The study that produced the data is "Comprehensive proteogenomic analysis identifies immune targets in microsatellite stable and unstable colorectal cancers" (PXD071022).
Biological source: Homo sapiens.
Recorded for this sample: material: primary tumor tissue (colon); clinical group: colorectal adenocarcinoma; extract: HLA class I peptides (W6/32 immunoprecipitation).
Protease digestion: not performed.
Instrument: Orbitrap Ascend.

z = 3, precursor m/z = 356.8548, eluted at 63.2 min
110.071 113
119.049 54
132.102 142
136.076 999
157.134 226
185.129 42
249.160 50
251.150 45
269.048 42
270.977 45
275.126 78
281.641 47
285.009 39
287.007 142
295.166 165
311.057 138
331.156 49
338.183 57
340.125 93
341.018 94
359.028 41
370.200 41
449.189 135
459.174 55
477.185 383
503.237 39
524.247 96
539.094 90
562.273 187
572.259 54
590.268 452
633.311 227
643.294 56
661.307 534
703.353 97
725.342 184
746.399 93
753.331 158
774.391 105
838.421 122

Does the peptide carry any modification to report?
No, none to report.

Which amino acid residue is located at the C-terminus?
L/I, that is, leucine or isoleucine.

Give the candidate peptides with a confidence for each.
ALSDHHIYL
P(correct): 98%

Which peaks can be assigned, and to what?
110.071 Imm-H, 132.102 y1+, 136.076 Imm-Y, 157.134 a2+, 185.129 b2+, 251.150 internal-HI, 275.126 internal-HH, 295.166 y2+, 331.156 b6++, 340.125 internal-SDH, 477.185 internal-SDHH, 503.237 internal-DHHI, 524.247 b5+, 633.311 a6+, 643.294 b6-H2O+, 661.307 b6+, 746.399 a7+, 774.391 b7+

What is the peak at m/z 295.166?
The identity of the m/z 295.166 peak is y2+: the last 2 residues (YL), charge 1+.

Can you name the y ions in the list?
y1 and y2.

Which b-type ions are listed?
b2, b5, b6 and b7.

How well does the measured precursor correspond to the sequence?
The calculated m/z equals 356.8539; accordingly, the error equals +2.4 ppm.